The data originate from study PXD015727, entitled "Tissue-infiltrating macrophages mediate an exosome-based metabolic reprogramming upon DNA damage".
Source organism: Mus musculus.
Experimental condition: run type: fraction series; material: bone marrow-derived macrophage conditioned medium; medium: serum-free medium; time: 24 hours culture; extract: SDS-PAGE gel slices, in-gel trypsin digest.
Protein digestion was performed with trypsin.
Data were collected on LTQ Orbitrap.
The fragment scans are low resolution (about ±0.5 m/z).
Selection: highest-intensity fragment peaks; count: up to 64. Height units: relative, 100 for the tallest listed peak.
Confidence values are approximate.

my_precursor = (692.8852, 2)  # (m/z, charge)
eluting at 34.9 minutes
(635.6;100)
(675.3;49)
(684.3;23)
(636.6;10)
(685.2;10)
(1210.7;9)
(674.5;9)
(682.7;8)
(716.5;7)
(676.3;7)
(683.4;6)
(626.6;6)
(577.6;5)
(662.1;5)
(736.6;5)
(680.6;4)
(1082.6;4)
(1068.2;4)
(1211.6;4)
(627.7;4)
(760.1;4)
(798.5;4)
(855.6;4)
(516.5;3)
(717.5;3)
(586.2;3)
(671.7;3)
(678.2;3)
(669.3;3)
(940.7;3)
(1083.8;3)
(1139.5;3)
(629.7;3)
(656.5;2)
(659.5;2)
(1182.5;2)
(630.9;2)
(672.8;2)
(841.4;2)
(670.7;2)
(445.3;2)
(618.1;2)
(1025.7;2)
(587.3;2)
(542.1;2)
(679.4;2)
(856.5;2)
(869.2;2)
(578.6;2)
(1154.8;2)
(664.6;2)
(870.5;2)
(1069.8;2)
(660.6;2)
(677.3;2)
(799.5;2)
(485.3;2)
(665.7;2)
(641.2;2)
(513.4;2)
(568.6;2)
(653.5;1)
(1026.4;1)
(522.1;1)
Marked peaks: 445.3 = y4; 516.5 = y5; 716.5 = y7; 635.6 = y13(2+); 940.7 = b10; 1210.7 = b13; 855.6 = y8-NH3; 1025.7 = y10-NH3; 1082.6 = y11-NH3; 717.5 = y7 13C; 856.5 = y8-NH3 13C; 1083.8 = y11-NH3 13C; 1211.6 = b13 13C
Candidate: DVAGGLRSLAQAAR (0.99)
Modified residues: none
Protein: Talin-1 (Tln1, P26039)
Position in protein: 1123-1136
Taxon: Mus musculus
Precursor neutral mass: 1383.756 Da